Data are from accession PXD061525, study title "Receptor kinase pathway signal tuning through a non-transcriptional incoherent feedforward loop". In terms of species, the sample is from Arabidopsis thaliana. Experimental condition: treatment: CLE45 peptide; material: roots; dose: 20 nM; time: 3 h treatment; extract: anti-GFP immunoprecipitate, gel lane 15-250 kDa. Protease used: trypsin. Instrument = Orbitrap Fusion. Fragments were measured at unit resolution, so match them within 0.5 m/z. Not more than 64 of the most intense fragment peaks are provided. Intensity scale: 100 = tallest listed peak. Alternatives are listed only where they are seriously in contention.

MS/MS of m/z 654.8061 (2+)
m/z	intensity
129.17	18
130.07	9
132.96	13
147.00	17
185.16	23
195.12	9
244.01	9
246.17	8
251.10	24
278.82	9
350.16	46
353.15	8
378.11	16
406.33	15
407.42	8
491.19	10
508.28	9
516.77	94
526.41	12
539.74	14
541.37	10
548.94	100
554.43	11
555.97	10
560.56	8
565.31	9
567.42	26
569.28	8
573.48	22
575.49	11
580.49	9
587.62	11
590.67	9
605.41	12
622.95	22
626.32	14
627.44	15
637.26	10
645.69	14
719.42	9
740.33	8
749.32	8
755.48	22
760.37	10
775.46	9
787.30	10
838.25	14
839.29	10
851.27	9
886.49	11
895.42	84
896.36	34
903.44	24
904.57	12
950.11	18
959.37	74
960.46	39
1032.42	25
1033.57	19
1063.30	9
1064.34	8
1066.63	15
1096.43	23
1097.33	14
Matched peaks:
147.00 → y1 +K
246.17 → y2 +V
406.33 → y3 +C(cam)
569.28 → y4 +Y
626.32 → y5 +G
755.48 → y6 +E
378.11 → y6++
959.37 → y8 +GM(ox)
1096.43 → y9 +H
548.94 → y9++
605.41 → y10++ +L
350.16 → b3 +VLH
554.43 → b5 +GM(ox)
740.33 → b7 +EG
903.44 → b8 +Y
1063.30 → b9 +C(cam)
129.17 → y1-H2O
195.12 → b2-H2O
185.16 → a2
645.69 → parent-H2O++
904.57 → b8 isotope
960.46 → y8 isotope
1097.33 → y9 isotope
Rank 1: VLHGM(ox)EGYC(cam)VK 0.99
Modified residues: oxidation on M5 and carbamidomethylation on C9
Calculated mass: 1307.6002 Da
Precursor mass error: -2.0 ppm
Intensity explained: 44%
Cleavages seen: 9 of 10
Order taken from the database: G4-M5